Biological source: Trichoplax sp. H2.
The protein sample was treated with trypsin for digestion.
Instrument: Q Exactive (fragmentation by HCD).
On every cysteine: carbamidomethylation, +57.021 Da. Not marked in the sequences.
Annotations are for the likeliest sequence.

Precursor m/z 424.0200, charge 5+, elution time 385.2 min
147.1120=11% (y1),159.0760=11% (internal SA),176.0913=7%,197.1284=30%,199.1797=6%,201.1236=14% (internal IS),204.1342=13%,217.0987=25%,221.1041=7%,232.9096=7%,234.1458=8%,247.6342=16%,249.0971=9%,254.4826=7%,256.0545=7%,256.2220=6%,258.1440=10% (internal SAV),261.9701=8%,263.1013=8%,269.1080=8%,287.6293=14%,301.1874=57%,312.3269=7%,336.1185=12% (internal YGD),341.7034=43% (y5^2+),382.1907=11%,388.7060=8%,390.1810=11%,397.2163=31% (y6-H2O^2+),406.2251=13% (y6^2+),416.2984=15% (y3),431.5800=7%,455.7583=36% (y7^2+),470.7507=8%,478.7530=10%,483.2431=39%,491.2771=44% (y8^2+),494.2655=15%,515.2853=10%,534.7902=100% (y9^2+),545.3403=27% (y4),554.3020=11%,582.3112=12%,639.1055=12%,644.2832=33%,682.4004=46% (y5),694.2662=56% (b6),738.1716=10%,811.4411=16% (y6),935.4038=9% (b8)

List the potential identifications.
- DDKYGDLQISAVEHELRK, probability 99%

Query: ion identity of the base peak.
The ion at m/z 534.7902 is y9^2+, corresponding to the last 9 residues (SAVEHELRK), charge 2+.

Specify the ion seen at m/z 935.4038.
m/z 935.4038 represents b8, namely the first 8 residues (DDKYGDLQ), charge 1+.

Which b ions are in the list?
b6 and b8.

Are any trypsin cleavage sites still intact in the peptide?
Yes, 2: after K3 and R17.